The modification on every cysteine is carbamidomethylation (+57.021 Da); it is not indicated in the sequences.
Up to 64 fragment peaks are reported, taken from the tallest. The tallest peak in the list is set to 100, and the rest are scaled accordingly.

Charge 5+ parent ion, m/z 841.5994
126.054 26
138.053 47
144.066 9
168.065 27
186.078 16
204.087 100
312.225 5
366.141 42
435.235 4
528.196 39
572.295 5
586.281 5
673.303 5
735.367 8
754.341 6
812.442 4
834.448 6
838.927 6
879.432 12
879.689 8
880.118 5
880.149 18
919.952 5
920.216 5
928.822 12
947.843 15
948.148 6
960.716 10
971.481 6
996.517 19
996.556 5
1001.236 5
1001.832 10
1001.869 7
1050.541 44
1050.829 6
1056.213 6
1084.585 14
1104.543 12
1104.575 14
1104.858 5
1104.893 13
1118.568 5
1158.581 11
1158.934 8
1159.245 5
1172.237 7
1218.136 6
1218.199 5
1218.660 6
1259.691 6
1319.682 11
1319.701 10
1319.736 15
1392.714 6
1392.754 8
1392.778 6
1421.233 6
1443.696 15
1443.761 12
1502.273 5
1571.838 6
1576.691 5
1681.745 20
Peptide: VVLVNTTHKPFDIHVYHPYR, glycosylated (about 1769 Da of glycan, composition uncertain) [0.90]
Assignments:
HexNAc: 204.09
HexNAc fragment: 138.05
HexHexNAc: 366.14
Hex2HexNAc: 528.20
HexNAc-2H2O: 168.07
Y2+Fuc+++: 996.52
HexNAc-H2O: 186.08
Y2+++: 947.84
y11: 1443.70
y8: 1084.59
Y1+Fuc+++: 928.82
Y1++: 1319.70
Y3+++: 1001.83
HexNAc fragment: 144.07
y5: 735.37
Y0++: 1218.14
y7: 971.48
Y1+Fuc++: 1392.71
y12: 1571.84
Y2++: 1421.23
Y1+++: 880.12
y4: 572.30
Y3++: 1502.27
b3: 312.23
Y0+++: 812.44
y3: 435.24

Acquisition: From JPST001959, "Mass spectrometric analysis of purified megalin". The biological material was derived from Rattus rattus. Conditions of this sample: extract: purified megalin with co-purified proteins. The protease used was trypsin. The spectra were recorded on TripleTOF 5600.